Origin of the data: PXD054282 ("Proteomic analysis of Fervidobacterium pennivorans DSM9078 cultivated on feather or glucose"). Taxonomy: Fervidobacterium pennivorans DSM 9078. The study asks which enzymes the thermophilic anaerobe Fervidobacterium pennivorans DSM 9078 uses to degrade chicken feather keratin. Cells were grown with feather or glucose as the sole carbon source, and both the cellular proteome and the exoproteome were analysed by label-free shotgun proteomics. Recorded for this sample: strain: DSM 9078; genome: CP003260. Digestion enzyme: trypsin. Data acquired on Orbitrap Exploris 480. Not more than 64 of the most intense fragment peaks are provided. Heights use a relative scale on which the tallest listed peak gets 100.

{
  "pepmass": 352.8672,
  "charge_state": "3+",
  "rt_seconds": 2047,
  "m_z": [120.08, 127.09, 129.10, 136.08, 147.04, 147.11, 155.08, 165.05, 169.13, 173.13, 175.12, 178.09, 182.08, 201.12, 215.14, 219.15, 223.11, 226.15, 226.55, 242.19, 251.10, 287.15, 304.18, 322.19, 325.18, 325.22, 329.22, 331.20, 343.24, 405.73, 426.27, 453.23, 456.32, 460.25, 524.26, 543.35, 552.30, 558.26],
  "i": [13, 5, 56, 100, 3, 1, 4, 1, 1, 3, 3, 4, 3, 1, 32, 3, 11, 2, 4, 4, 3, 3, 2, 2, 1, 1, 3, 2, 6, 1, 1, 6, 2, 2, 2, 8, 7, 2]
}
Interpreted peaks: 147.11 y1 +K | 405.73 y6++ | 129.10 y1-H2O | 219.15 a2 | 120.08 F immonium | 136.08 Y immonium
Hits:
1. FVPQKYFK (confidence 0.75)